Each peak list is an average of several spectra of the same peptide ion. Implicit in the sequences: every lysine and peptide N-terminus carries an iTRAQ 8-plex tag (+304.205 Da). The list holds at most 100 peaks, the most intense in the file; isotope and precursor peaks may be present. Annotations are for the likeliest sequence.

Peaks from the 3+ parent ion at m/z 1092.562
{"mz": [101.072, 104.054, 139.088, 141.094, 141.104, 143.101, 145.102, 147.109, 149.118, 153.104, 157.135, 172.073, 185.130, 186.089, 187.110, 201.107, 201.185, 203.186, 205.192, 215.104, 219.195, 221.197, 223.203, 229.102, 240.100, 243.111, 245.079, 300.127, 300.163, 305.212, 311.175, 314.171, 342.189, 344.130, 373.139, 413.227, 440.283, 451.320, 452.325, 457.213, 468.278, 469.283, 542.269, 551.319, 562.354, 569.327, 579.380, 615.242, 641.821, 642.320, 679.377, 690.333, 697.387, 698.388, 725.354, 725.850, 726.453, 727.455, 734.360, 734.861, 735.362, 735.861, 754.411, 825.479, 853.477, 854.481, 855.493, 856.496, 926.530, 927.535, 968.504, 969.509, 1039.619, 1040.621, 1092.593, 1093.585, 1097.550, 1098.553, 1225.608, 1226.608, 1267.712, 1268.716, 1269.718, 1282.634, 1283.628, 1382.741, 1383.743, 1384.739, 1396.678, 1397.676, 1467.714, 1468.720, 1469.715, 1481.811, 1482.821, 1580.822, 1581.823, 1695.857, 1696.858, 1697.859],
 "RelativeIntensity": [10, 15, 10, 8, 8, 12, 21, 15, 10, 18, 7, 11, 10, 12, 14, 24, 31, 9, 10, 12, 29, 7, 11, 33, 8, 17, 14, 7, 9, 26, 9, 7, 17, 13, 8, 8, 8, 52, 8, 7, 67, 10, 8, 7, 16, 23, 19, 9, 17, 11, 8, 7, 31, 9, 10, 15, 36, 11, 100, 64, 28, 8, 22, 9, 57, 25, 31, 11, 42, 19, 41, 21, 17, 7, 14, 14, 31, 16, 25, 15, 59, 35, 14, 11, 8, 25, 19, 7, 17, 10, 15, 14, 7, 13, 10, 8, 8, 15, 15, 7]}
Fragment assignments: 101.072 Imm-Q, 104.054 Imm-M, 157.135 internal-AI-CO, 172.073 internal-GN, 185.130 internal-AI, 186.089 internal-QG, 187.110 internal-VD-CO, 201.107 internal-PM-CO, 215.104 internal-VD, 229.102 internal-PM, 243.111 internal-GNA, 245.079 internal-DE, 300.127 internal-QGN, 300.163 internal-AID, 305.212 intact tag, 314.171 internal-DVV, 342.189 internal-PML, 344.130 internal-DPM, 373.139 internal-DEQ, 413.227 internal-PMLA, 440.283 a1+, 451.320 y1+, 452.325 y1+ iso1, 457.213 internal-DPML, 468.278 b1+, 469.283 b1+ iso1, 542.269 internal-PMLAE, 551.319 b2-H2O+, 562.354 y2-NH3+, 569.327 b2+, 579.380 y2+, 679.377 b3-H2O+, 697.387 b3+, 698.388 b3+ iso1, 726.453 y3+, 727.455 y3+ iso1, 754.411 b4+, 825.479 a5+, 853.477 b5+, 854.481 b5+ iso1, 855.493 y4+, 856.496 y4+ iso1, 926.530 y5+, 927.535 y5+ iso1, 968.504 b6+, 969.509 b6+ iso1, 1039.619 y6+, 1040.621 y6+ iso1, 1097.550 b7+, 1098.553 b7+ iso1, 1225.608 b8+, 1226.608 b8+ iso1, 1267.712 y8+, 1268.716 y8+ iso1, 1269.718 y8+ iso2, 1282.634 b9+, 1283.628 b9+ iso1, 1382.741 y9+, 1383.743 y9+ iso1, 1384.739 y9+ iso2, 1396.678 b10+, 1397.676 b10+ iso1, 1467.714 b11+, 1468.720 b11+ iso1, 1469.715 b11+ iso2, 1481.811 y10+, 1482.821 y10+ iso1, 1580.822 b12+, 1581.823 b12+ iso1
Interpretation: YTQGVDEQGNAIDVVDPMLAEFQK (confident, 99%)
PTMs: only the fixed ones
Matched intensity: 70%
Protein's organism: Escherichia coli
Residues whose order the peaks leave open: D13-V14, P17-M18

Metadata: Sample source (organism): Escherichia coli. The peptide ions were fragmented by HCD.